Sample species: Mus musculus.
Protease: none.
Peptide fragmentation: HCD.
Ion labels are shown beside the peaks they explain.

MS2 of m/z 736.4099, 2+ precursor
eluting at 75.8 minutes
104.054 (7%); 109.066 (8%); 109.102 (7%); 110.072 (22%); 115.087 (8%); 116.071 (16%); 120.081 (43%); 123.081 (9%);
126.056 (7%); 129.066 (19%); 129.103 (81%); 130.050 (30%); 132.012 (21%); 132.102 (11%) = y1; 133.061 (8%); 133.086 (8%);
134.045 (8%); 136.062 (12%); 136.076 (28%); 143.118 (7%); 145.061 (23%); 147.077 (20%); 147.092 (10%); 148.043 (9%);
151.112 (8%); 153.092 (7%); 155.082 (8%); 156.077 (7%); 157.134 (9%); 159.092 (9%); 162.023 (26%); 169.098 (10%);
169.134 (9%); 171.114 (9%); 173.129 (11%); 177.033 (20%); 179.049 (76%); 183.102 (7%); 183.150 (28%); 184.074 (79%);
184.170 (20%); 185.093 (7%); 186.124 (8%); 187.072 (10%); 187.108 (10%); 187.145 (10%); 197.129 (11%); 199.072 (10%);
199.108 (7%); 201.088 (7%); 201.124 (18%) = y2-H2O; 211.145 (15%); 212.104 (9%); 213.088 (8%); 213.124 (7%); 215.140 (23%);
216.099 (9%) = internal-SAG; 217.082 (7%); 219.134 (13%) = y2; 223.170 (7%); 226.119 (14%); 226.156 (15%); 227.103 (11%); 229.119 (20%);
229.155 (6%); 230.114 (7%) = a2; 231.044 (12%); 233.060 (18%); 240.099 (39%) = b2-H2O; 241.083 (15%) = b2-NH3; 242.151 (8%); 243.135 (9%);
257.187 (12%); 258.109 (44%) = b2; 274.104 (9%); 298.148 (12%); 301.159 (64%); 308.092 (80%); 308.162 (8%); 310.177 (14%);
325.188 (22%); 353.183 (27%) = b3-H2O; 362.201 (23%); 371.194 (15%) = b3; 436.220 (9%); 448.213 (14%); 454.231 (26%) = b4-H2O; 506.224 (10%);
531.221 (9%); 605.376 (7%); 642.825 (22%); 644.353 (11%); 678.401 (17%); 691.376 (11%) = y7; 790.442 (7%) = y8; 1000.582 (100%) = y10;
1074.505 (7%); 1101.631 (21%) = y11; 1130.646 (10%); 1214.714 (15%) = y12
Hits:
1. EQLTPLVRSAGTSL | very strong
Monoisotopic mass: 1470.8042 Da; Explained intensity: 21%; Bonds covered: 7 of 13; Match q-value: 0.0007; Protein match: Apolipoprotein A-II (Apoa2, P09813); Residues: 70-83; Observed mass: 1470.805 Da; Stretches of unproven order: E1-Q2, P5-L6, R8-T12